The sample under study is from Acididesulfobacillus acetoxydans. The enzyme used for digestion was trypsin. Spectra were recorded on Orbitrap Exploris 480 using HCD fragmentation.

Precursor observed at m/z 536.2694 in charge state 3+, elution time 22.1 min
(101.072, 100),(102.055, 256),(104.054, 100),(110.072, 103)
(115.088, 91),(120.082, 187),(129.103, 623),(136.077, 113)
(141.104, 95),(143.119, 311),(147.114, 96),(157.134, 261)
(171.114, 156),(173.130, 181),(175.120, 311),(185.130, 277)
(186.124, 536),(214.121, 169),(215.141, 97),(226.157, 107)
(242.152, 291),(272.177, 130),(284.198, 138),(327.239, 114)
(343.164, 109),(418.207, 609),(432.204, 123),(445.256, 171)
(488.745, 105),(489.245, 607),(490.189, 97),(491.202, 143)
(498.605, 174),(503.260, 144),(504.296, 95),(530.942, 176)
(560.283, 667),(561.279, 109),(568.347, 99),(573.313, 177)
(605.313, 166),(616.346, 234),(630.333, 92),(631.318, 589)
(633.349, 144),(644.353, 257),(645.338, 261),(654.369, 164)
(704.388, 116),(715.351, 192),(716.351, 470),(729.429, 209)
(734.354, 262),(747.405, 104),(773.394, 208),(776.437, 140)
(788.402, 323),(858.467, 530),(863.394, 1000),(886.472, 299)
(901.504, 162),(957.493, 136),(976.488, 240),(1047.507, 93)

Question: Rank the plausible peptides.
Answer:
1) TREFAEELAAAGADR (near certain, 99%)

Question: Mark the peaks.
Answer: 102.055: E immonium; 120.082: F immonium; 175.120: y1; 418.207: y4; 432.204: b7 2+; 488.745: b8 2+; 489.245: y5; 560.283: y6; 605.313: b5; 631.318: y7; 716.351: b6-H2O; 734.354: b6; 863.394: b7; 976.488: b8; 1047.507: b9
Likely also present: NVEIIDNVR/2 at m/z 536.30, with 214.121: b2; 343.164: b3; 503.260: y4; 616.346: y5; 729.429: y6